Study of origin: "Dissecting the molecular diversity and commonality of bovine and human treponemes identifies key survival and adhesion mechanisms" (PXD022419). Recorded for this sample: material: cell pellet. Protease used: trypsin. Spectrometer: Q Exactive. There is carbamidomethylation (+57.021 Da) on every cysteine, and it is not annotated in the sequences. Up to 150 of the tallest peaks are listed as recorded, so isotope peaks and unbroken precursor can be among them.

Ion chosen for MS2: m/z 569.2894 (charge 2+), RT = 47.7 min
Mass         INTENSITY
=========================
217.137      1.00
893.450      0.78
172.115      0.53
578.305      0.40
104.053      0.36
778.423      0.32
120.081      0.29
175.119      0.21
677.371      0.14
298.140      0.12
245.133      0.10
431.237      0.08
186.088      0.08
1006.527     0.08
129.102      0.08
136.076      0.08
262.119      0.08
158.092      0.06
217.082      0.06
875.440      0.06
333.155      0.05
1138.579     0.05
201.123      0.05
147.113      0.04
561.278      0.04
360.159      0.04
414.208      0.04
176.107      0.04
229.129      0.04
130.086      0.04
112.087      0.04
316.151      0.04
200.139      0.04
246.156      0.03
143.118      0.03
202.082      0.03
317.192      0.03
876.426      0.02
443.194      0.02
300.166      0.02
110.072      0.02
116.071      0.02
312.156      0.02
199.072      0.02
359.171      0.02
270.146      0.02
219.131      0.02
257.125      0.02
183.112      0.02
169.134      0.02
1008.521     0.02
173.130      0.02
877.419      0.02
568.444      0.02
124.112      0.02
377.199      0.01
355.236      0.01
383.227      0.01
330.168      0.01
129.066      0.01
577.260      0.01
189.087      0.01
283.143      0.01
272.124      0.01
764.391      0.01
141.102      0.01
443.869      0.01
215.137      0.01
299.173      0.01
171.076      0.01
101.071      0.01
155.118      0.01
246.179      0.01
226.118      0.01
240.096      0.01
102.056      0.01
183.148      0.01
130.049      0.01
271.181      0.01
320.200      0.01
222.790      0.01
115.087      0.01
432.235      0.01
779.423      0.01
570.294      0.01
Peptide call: MIDTVFNAAR - almost certain
Mods: none; Theoretical neutral mass: 1136.5648 Da; Mass error: -0.5 ppm; Explained intensity: 77%; Cleavages seen: 9 of 9; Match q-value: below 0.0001; Source protein: Glutamate 5-kinase (proB, A0AAE6M7B3); Location: 1-10; Observed mass: 1136.564 Da
Annotated peaks:
217.137 a2
893.450 y8
578.305 y5
104.053 immonium M
778.423 y7
120.081 immonium F
175.119 y1
677.371 y6
298.140 int DTV-18
245.133 b2
431.237 y4
186.088 int NA
1006.527 y9
262.119 int FN
158.092 y1-17
217.082 int DT
875.440 y8-18
333.155 int FNA
201.123 int TV
561.278 y5-17
360.159 b3
414.208 y4-17
229.129 y2-17
112.087 immonium R-17
316.151 int DTV
246.156 y2
317.192 y3
876.426 y8-17
443.194 b4-18
300.166 y3-17
312.156 int IDT-18
199.072 int DT-18
257.125 int NAA
183.112 int TV-18
173.130 int TV-28
330.168 int IDT
189.087 int DT-28
779.423 y7+i